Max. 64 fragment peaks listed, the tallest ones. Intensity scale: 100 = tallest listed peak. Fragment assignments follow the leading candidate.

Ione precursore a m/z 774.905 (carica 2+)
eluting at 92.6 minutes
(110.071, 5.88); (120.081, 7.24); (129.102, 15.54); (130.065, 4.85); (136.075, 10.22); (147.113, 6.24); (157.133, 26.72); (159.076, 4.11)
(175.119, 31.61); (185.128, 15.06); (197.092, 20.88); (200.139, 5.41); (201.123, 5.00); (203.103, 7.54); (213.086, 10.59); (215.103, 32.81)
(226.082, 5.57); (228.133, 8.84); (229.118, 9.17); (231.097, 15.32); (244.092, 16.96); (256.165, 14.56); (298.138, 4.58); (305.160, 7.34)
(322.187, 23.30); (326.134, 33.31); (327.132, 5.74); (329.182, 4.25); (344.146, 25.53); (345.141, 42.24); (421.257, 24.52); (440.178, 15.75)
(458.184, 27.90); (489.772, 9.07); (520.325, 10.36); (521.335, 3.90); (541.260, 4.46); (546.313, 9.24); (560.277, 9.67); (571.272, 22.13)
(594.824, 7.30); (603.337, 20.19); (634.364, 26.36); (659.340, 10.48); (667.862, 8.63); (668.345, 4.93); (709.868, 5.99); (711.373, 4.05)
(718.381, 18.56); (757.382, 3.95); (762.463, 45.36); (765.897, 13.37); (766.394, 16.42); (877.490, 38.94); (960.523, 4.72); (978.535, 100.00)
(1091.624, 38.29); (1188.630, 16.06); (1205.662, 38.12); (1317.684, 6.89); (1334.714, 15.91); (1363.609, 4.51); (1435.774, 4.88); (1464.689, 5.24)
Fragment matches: 175.119 = y1; 322.187 = y2; 421.257 = y3; 520.325 = y4; 634.364 = y5; 762.463 = y6; 877.490 = y7; 978.535 = y8; 489.772 = y8^2+; 1091.624 = y9; 546.313 = y9^2+; 1205.662 = y10; 603.337 = y10^2+; 1334.714 = y11; 667.862 = y11^2+; 1435.774 = y12; 718.381 = y12^2+; 215.103 = b2; 344.146 = b3; 458.184 = b4; 571.272 = b5; 305.160 = y2-17; 960.523 = y8-18; 1188.630 = y10-17; 594.824 = y10-17^2+; 1317.684 = y11-17; 659.340 = y11-17^2+; 709.868 = y12-17^2+; 197.092 = b2-18; 326.134 = b3-18; 440.178 = b4-18; 765.897 = p-18^2+; 766.394 = p-17^2+; 200.139 = int NL-28; 203.103 = int TE-28; 213.086 = int TE-18; 226.082 = int EN-18; 228.133 = int NL; 231.097 = int TE; 244.092 = int EN; 327.132 = int TEN-18; 329.182 = int NLT; 345.141 = int TEN; 120.081 = imm F
Proposed sequence: (ac)-ATENLTDKNVVFR
Confidence: very high, 99%
Modifications: acetylation on the N-terminus
Calculated mass: 1547.7944 Da
Matched intensity: 84%
Measured neutral mass: 1547.795 Da

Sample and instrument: Organism of origin: Arabidopsis thaliana. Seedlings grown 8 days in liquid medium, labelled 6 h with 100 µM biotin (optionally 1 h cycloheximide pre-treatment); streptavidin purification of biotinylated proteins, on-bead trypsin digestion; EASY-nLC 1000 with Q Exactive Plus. Sample conditions: material: seedlings; time: 8 days growth, 6 h biotin labelling; medium: liquid medium; extract: streptavidin-purified biotinylated proteins, on-bead trypsin digest. The proteins underwent trypsin digestion. Spectra from Q Exactive Plus.